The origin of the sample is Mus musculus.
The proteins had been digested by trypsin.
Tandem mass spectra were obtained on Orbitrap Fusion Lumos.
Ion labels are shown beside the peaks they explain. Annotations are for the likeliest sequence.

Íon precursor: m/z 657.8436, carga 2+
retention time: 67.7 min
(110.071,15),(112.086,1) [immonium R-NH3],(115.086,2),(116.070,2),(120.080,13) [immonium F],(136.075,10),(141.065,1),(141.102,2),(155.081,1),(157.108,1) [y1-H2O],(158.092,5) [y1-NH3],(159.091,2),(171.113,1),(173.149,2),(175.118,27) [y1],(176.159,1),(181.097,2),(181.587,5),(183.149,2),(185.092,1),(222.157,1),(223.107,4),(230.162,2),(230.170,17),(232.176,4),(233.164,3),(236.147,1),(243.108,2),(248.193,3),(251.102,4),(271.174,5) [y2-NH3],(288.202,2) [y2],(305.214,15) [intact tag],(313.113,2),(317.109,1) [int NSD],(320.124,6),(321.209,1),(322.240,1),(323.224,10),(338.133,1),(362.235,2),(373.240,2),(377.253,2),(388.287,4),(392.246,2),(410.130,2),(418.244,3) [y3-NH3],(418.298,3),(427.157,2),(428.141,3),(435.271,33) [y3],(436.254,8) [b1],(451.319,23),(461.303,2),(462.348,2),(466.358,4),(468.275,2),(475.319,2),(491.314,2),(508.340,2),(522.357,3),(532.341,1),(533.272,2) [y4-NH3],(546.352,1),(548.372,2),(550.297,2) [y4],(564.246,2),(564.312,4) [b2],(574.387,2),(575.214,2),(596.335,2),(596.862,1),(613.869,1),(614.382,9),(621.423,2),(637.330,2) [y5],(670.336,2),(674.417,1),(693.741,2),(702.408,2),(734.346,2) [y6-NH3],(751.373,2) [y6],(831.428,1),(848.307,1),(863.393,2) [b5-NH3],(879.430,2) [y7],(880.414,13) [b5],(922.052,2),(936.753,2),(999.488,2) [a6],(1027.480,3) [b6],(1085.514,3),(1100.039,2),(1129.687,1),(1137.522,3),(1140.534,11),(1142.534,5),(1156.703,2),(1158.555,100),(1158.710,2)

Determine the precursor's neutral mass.
1313.673 Da, obtained as 2 × (m/z − 1.00728).

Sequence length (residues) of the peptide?
A total of 8 residues.

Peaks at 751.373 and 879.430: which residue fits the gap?
With a residue mass of 128.059, glutamine (Q) matches the gap of 128.057.

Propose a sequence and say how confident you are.
#1 [TMTpro]-MQNSDFLR	0.99

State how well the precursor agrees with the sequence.
+0.3 ppm, based on a calculated m/z of 657.8434.

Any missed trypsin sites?
None.

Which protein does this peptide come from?
PIH1 domain-containing protein 1 (Pih1d1, Q9CQJ2), residues 132 to 139.

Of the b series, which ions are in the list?
b1, b2, b5 and b6.